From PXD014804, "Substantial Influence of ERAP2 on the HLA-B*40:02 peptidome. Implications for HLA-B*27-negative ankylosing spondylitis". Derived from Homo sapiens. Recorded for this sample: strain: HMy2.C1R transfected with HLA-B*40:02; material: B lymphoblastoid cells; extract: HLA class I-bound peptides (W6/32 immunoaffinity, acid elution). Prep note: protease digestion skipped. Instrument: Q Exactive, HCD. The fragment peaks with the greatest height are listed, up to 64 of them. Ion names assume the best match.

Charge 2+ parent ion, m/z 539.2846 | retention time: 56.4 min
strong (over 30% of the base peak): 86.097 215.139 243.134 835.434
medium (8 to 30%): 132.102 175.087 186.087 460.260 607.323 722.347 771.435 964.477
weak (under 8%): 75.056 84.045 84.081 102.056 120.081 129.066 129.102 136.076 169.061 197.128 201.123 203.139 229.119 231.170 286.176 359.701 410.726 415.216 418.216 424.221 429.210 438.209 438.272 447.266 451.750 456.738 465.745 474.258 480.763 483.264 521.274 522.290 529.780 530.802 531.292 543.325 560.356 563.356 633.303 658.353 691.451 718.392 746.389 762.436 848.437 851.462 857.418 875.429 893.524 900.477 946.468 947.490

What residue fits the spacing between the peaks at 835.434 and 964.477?
The spacing comes out at 129.043. That corresponds to glutamate (E), residue mass 129.043.

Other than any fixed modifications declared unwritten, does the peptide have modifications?
Yep: oxidation on M5.

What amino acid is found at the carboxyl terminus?
The residue is alanine (A).

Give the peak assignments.
203.14 -> y2 +IA, 607.32 -> y5 +M[Oxidation]RT, 722.35 -> y6 +D, 835.43 -> y7 +L, 418.22 -> y7^2, 964.48 -> y8 +E, 243.13 -> b2 +IE, 875.43 -> b7, 286.18 -> y3-18, 543.33 -> y5-64, 658.35 -> y6-64, 771.44 -> y7-64, 900.48 -> y8-64, 946.47 -> y8-18, 857.42 -> b7-18, 429.21 -> b7-18^2, 215.14 -> a2, 201.12 -> int(LD-28), 229.12 -> int(LD), 84.05 -> imm(E-18), 86.10 -> imm(L/I), 102.06 -> imm(E)

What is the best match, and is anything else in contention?
IELDM[Oxidation]RTIA
Probability correct: 0.99

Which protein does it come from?
Biogenesis of lysosome-related organelles complex 1 subunit 1 (BLOC1S1, P78537), residues 129 to 137.

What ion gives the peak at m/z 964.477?
m/z 964.477: y8, the last 8 residues (ELDMRTIA), charge 1+.

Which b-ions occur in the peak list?
b2 and b7.